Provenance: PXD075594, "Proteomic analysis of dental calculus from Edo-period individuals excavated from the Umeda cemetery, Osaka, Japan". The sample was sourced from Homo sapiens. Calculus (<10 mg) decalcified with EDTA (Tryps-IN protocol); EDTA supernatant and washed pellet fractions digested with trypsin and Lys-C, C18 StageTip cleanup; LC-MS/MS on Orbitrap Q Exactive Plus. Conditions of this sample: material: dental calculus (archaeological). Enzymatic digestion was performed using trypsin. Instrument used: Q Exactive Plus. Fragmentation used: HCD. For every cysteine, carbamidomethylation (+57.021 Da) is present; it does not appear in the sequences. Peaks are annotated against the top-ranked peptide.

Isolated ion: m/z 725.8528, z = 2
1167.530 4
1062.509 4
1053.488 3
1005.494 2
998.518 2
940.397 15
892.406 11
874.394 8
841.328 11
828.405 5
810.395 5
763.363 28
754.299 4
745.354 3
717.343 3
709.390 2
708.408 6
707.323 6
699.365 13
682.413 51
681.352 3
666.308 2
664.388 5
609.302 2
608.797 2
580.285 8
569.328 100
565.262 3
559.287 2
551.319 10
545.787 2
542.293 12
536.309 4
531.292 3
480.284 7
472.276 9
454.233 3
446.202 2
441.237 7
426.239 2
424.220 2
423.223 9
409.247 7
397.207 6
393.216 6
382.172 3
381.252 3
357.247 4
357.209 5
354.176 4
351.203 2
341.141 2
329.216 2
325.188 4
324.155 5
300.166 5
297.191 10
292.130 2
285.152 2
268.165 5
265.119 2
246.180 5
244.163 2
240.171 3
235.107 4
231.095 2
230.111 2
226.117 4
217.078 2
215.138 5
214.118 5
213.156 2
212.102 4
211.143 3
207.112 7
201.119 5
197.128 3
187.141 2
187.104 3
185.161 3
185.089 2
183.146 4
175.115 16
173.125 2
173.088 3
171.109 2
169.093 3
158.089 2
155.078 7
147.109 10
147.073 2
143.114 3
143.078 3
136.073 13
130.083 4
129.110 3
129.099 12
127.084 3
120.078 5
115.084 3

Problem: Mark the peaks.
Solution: 246.18: y(2) +VK | 393.22: y(3) +M[Oxidation] | 565.26: y(5) +GN[Deamidated] | 666.31: y(6) +T | 763.36: y(7) +P | 892.41: y(8) +E | 1005.49: y(9) +I | 1062.51: y(10) +G | 580.29: y(11)²⁺ +P | 608.80: y(12)²⁺ +G | 235.11: b(2) +AY | 292.13: b(3) +G | 446.20: b(5) +PG | 559.29: b(6) +I | 329.22: y(3)-CH4SO | 699.37: y(7)-CH4SO | 745.35: y(7)-H2O | 828.41: y(8)-CH4SO | 874.39: y(8)-H2O | 998.52: y(10)-CH4SO | 207.11: a(2) | 531.29: a(6) | 609.30: y(12)²⁺ isotope

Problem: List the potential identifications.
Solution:
1. AYGPGIEPTGN[Deamidated]M[Oxidation]VK	very likely

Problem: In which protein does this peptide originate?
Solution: Filamin-A (FLNA, P21333), residues 286 to 299.

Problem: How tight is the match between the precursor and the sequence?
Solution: Compared with the calculated m/z (725.8478), the error amounts to +6.9 ppm.